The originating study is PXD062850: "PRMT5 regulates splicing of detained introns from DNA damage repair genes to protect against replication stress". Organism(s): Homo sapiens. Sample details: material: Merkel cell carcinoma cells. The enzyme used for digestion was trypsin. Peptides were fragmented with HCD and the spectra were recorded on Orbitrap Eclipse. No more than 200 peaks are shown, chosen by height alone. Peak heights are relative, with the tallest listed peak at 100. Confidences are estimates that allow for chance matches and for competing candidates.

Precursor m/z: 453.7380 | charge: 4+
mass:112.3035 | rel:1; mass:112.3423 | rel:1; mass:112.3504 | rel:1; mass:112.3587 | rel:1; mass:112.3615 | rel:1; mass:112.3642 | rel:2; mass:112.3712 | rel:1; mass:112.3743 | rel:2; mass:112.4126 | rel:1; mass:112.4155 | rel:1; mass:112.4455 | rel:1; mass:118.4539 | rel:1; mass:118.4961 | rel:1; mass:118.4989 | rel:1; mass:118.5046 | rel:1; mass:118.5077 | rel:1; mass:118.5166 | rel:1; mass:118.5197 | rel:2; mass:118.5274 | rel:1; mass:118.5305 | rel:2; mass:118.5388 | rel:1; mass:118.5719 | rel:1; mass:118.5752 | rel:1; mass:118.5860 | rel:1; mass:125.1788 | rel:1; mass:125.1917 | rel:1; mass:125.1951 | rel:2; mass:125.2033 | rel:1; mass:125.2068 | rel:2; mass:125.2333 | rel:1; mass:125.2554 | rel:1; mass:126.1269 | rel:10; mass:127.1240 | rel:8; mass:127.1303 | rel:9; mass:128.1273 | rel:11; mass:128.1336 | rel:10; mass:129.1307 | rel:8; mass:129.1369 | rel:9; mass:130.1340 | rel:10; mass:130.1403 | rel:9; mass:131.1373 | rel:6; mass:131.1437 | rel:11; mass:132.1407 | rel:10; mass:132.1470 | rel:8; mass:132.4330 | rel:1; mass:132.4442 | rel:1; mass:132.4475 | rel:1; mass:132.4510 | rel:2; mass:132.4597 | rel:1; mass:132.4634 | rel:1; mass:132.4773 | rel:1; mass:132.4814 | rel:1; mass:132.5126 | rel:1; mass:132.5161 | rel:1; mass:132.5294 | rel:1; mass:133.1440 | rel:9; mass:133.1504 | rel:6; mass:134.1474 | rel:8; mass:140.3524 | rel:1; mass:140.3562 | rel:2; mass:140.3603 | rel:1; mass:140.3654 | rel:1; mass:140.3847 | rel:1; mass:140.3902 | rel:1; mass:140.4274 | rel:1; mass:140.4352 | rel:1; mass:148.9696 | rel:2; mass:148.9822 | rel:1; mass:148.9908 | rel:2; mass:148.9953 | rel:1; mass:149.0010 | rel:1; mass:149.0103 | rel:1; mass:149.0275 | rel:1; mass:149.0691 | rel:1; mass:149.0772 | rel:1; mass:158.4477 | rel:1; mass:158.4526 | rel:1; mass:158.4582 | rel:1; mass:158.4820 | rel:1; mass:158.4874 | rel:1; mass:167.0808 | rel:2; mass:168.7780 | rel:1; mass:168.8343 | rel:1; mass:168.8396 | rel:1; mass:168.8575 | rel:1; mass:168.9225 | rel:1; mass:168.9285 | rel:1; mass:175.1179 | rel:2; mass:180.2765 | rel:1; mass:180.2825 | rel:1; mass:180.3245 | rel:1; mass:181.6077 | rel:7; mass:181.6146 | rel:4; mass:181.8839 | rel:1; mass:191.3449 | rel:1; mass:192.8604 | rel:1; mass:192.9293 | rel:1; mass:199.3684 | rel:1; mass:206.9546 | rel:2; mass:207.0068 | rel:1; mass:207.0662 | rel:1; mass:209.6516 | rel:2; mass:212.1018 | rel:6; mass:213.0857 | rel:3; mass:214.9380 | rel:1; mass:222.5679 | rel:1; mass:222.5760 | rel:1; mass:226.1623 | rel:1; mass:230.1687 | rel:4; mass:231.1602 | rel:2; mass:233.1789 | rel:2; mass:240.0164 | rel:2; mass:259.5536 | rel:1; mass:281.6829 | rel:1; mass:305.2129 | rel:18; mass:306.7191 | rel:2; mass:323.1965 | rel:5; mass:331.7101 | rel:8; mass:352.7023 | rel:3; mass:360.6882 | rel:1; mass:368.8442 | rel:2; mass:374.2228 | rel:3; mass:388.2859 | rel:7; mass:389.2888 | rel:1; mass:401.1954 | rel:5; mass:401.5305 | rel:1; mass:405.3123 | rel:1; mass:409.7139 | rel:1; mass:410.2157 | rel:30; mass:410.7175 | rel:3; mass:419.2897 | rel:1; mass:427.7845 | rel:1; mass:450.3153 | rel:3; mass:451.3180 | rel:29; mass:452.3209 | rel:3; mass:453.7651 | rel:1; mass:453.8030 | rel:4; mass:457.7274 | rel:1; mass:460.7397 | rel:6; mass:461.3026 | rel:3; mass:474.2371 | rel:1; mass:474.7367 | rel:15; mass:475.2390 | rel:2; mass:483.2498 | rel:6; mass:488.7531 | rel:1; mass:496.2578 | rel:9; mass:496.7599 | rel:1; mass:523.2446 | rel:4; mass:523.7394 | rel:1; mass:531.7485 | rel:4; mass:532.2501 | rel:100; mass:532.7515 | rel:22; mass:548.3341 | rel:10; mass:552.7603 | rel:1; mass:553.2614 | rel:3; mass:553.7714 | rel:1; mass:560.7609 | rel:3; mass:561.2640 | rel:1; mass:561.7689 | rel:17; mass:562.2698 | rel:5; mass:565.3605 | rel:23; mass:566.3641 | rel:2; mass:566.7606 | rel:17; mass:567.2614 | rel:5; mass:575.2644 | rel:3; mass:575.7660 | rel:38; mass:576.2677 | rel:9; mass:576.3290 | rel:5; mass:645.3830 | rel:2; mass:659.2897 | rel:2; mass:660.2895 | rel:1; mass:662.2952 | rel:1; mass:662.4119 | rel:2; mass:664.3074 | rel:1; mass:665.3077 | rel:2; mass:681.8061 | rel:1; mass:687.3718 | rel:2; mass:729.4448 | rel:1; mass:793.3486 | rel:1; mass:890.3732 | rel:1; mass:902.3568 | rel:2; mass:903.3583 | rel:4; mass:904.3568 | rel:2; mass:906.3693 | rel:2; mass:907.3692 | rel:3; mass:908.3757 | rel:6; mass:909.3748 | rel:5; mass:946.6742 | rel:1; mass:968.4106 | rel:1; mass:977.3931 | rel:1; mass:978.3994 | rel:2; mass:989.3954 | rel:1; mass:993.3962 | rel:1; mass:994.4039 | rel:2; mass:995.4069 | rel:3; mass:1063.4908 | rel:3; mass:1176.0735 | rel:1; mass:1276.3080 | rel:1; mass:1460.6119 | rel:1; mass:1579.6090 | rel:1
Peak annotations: y1 +K[TMTpro] at 451.3180 | y1++ at 226.1623 | y2 +N at 565.3605 | y3 +P at 662.4119 | y3++ at 331.7101 | b1++ +[TMTpro]-R at 231.1602 | b3++ +NE at 352.7023 | b4++ +D at 410.2157 | b5++ +E at 474.7367 | b6 +D at 1063.4908 | b6++ at 532.2501 | b7++ +S at 575.7660 | y2-NH3 at 548.3341 | y3-NH3 at 645.3830 | y3-NH3++ at 323.1965 | b3-NH3 at 687.3718 | b6-H2O++ at 523.2446 | b6-NH3++ at 523.7394 | b7-H2O++ at 566.7606 | int PN at 212.1018 | cleaved tag at 305.2129 | reporter ion at 126.1269 | reporter ion at 127.1240 | reporter ion at 127.1303 | reporter ion at 128.1273 | reporter ion at 128.1336 | reporter ion at 129.1307 | reporter ion at 129.1369 | reporter ion at 130.1340 | reporter ion at 130.1403 | reporter ion at 131.1373 | reporter ion at 131.1437 | reporter ion at 132.1407 | reporter ion at 132.1470 | reporter ion at 133.1440 | reporter ion at 133.1504 | reporter ion at 134.1474 | b4++ M+1 at 410.7175 | y1 M+1 at 452.3209 | b5++ M+1 at 475.2390 | b6++ M+1 at 532.7515 | y2 M+1 at 566.3641 | b7-H2O++ M+1 at 567.2614 | b7++ M+1 at 576.2677
Match: [TMTpro]-RNEDEDSPNK[TMTpro], firm, 99%
Modified residues: a TMTpro tag on the N-terminus and a TMTpro tag on K10
Theoretical neutral mass: 1810.9307 Da
Explained intensity: 63%
Bond coverage: 8 of 9
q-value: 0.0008
Precursor neutral mass: 1810.923 Da
Stretches of unproven order: N2-E3